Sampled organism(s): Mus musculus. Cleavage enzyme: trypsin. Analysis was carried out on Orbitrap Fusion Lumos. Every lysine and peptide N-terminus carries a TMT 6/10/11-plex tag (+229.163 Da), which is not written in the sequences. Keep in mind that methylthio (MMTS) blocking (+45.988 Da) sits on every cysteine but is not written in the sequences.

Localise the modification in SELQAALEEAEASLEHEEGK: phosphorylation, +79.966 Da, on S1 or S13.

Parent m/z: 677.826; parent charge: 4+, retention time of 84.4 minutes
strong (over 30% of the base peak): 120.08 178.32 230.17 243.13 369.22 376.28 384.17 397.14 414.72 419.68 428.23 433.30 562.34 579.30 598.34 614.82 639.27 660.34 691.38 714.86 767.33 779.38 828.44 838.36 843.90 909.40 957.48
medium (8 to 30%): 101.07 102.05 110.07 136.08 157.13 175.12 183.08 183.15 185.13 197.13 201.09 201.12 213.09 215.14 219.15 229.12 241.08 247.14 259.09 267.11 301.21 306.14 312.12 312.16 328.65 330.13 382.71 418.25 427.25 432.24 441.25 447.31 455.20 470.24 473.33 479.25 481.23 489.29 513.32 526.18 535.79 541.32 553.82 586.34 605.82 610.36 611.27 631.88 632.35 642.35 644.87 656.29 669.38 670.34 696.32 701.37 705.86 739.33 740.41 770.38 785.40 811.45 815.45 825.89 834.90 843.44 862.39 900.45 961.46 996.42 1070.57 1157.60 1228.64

Answer: S1 (S[Phospho]ELQAALEEAEASLEHEEGK). The ion evidence from y_9^2 at 614.82, y_11^2 at 714.86 and y_12^2 at 779.38 matches a modified S1 and not a modification on S13.

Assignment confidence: almost certain
Ion assignments: 828.44: y_5, 691.38: y_4, 714.86: y_11^2, 230.17: tag ion, 562.34: y_3, 376.28: y_1, 779.38: y_12^2, 614.82: y_9^2, 414.72: y_5^2, 433.30: y_2, 957.48: y_6, 428.23: b_2-H3PO4, 579.30: y_8^2, 843.90: y_13^2, 102.05: Imm-E, 900.45: y_14^2, 770.38: y_12-H2O^2, 312.12: EEA-H2O internal, 811.45: b_6-H3PO4, 670.34: y_10-H2O^2, 110.07: Imm-H, 101.07: Imm-Q, 669.38: b_4-H3PO4, 1157.60: y_8, 834.90: y_13-H2O^2, 330.13: EEA internal, 1228.64: y_9, 740.41: b_5-H3PO4, 1070.57: y_7, 479.25: y_6^2, 605.82: y_9-H2O^2, 535.79: y_7^2, 470.24: y_6-H2O^2, 541.32: b_3-H3PO4, 705.86: y_11-H2O^2